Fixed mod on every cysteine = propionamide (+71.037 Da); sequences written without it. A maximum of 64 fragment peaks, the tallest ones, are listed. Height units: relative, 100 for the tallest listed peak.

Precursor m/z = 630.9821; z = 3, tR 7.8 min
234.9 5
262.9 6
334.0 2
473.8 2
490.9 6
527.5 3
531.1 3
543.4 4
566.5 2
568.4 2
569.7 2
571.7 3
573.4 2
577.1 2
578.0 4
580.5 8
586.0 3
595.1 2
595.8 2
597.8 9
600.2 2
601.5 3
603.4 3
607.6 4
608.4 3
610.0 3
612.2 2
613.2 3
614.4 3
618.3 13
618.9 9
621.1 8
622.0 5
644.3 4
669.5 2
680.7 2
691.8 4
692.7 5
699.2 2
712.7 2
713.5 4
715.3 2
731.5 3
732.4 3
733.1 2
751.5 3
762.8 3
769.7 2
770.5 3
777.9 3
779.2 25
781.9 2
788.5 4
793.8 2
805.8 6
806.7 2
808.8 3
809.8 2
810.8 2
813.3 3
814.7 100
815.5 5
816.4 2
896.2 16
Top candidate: VYACEVTHQ[Deamidated]GLSSPVTK (75%) / VYACEVTHQGLSSPVTK picked at isotope +1 (15%)
Ion assignments for the first candidate: 531.1 is y5, 618.3 is y6, 731.5 is y7, 788.5 is y8, 779.2 is y14^2, 814.7 is y15^2, 896.2 is y16^2, 597.8 is y16^3, 580.5 is b10^2, 600.2 is y6-H2O, 618.9 is y12-H2O^2

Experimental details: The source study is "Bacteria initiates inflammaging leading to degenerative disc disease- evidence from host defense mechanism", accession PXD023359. Taxon: Homo sapiens. Proteolysis: trypsin. Mass spectrometer: LTQ Orbitrap Velos. Fragmentation method: CID. Fragment m/z values are accurate only to about 0.5.